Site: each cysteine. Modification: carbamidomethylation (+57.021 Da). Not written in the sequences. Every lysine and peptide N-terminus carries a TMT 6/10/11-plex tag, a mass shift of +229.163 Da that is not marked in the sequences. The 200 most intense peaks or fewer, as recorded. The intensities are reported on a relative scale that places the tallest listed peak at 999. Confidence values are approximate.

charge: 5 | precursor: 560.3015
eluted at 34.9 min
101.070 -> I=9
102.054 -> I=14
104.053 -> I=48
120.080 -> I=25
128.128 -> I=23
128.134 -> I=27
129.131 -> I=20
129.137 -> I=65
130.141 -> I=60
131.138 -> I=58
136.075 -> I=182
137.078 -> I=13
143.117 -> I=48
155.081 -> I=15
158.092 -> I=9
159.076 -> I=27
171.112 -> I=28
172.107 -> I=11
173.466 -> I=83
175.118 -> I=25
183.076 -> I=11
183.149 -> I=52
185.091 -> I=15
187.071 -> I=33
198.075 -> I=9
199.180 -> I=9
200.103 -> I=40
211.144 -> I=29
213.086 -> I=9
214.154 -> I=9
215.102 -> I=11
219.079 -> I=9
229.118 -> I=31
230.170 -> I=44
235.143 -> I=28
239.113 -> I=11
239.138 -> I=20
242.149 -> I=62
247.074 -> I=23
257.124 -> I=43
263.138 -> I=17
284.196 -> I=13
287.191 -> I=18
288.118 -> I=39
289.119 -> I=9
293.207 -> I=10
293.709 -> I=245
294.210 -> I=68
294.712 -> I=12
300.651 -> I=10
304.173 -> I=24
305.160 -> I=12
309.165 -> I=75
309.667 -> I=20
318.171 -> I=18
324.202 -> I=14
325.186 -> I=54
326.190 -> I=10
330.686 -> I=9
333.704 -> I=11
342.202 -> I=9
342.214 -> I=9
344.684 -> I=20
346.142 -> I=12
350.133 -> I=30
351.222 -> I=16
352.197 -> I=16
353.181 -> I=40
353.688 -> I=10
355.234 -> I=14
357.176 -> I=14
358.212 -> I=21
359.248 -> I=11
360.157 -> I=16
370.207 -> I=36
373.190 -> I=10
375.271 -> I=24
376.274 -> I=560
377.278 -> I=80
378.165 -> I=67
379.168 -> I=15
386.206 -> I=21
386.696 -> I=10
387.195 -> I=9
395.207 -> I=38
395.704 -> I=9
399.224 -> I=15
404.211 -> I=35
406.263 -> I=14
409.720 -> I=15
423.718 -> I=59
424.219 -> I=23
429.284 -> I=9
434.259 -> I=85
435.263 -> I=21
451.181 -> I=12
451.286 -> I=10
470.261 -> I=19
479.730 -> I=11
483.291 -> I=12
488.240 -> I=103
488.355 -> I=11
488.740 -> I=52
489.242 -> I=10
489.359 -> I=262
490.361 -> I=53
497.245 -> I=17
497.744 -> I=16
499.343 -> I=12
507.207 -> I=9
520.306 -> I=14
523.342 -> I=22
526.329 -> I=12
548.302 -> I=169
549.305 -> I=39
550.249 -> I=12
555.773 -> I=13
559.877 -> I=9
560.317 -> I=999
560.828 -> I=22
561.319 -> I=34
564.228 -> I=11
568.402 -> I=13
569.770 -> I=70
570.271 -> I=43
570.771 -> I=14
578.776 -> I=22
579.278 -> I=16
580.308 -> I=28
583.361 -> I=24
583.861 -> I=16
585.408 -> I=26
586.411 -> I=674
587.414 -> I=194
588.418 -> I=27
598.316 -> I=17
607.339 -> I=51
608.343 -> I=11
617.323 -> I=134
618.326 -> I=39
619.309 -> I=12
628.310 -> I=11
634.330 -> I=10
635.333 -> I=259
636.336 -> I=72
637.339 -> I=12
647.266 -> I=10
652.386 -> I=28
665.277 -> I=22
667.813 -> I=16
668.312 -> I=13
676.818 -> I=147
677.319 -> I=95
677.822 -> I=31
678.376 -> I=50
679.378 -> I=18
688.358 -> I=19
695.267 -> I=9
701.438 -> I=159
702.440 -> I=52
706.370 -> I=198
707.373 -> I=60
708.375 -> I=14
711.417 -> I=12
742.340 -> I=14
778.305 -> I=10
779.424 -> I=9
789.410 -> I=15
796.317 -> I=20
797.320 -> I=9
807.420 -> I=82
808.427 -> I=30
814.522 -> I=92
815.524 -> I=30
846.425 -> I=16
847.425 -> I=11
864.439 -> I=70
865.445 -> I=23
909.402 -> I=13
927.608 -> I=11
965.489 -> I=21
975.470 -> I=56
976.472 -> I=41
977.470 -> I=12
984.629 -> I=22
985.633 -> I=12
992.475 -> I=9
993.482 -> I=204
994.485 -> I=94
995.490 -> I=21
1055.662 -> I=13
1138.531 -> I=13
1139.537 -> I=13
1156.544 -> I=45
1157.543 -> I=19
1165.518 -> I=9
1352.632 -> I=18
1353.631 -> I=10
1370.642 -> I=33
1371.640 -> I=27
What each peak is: y1 = 376.27 | y2 = 489.36 | y3 = 586.41 | y3^2 = 293.71 | y4 = 701.44 | y4^2 = 351.22 | y5 = 814.52 | y6 = 927.61 | y7 = 984.63 | y8 = 1055.66 | b1 = 287.19 | b2 = 434.26 | b3 = 548.30 | b4 = 635.33 | b5 = 706.37 | b6 = 807.42 | b7 = 864.44 | b8 = 993.48 | b9 = 1156.54 | b11 = 1370.64 | y1-17 = 359.25 | y3-18 = 568.40 | y4-18^2 = 342.21 | y9-18^2 = 583.36 | b4-18 = 617.32 | b5-18 = 688.36 | b6-18 = 789.41 | b7-18 = 846.43 | b8-18 = 975.47 | b9-18 = 1138.53 | b11-18 = 1352.63 | a2 = 406.26 | a3 = 520.31 | a4 = 607.34 | a5 = 678.38 | a6 = 779.42 | a8 = 965.49 | int(GI-28) = 143.12 | int(SA) = 159.08 | int(GI) = 171.11 | int(QA-28) = 172.11 | int(PL-28) = 183.15 | int(DP-28) = 185.09 | int(GE) = 187.07 | int(QA) = 200.10 | int(PL) = 211.14 | int(DP) = 213.09 | int(IQ-28) = 214.15 | int(VD) = 215.10 | int(DM-28) = 219.08 | int(LD) = 229.12 | int(YV-28) = 235.14 | int(IQ) = 242.15 | int(DM) = 247.07 | int(QAG) = 257.12 | int(YV) = 263.14 | int(GIL) = 284.20 | int(TGE) = 288.12 | int(ILD) = 342.20 | int(VDM) = 346.14 | int(GEY) = 350.13 | int(AGIL) = 355.23 | int(DMI) = 360.16 | int(IQAG) = 370.21 | int(MIQ) = 373.19 | int(YVD) = 378.17 | int(GILD) = 399.22 | int(TGEY) = 451.18 | int(EYVD) = 507.21 | imm. Q = 101.07 | imm. E = 102.05 | imm. M = 104.05 | imm. F = 120.08 | imm. Y = 136.08 | tag ion = 230.17 | reporter ion = 128.13 | reporter ion = 128.13 | reporter ion = 129.13 | reporter ion = 129.14 | reporter ion = 130.14 | reporter ion = 131.14 | imm. Y iso1 = 137.08 | int(TGE) iso1 = 289.12 | y3^2 iso1 = 294.21 | y3^2 iso2 = 294.71 | y1 iso1 = 377.28 | int(YVD) iso1 = 379.17 | b2 iso1 = 435.26 | y2 iso1 = 490.36 | b3 iso1 = 549.31 | y9-18^2 iso1 = 583.86 | y3 iso1 = 587.41 | y3 iso2 = 588.42 | a4 iso1 = 608.34 | b4-18 iso1 = 618.33 | b4 iso1 = 636.34 | b4 iso2 = 637.34 | a5 iso1 = 679.38 | y4 iso1 = 702.44 | b5 iso1 = 707.37 | b5 iso2 = 708.38 | b6 iso1 = 808.43 | y5 iso1 = 815.52 | b7-18 iso1 = 847.43 | b7 iso1 = 865.45 | b8-18 iso1 = 976.47 | b8-18 iso2 = 977.47 | y7 iso1 = 985.63 | b8 iso1 = 994.49 | b8 iso2 = 995.49 | b9-18 iso1 = 1139.54 | b9 iso1 = 1157.54 | b11-18 iso1 = 1353.63 | b11 iso1 = 1371.64
Leading candidate: GFNSATGEYVDMIQAGILDPLK [0.99]
Mods: only the fixed ones | Elemental formula: C120[13C]8H203N27[15N]2O38S | Monoisotopic mass: 2796.4774 Da | Precursor mass error: -2.2 ppm | Bonds covered: 18 of 21 | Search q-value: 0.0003 | Species: Chaetomium thermophilum | Neutral mass: 2796.471 Da | Order not shown by the fragments: V10-D11, M12-Q14

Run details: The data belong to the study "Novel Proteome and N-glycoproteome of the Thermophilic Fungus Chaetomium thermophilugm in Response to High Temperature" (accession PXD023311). Source species: Thermochaetoides thermophila. Sample details: strain: CGMCC 3.17990; material: mycelium; medium: CCM medium; time: 3 days growth; temperature: 30, 50 and 55 °C mixed in one TMT set; fraction: 7. Peptides were produced with trypsin as the protease. These are HCD spectra acquired on Q Exactive Plus.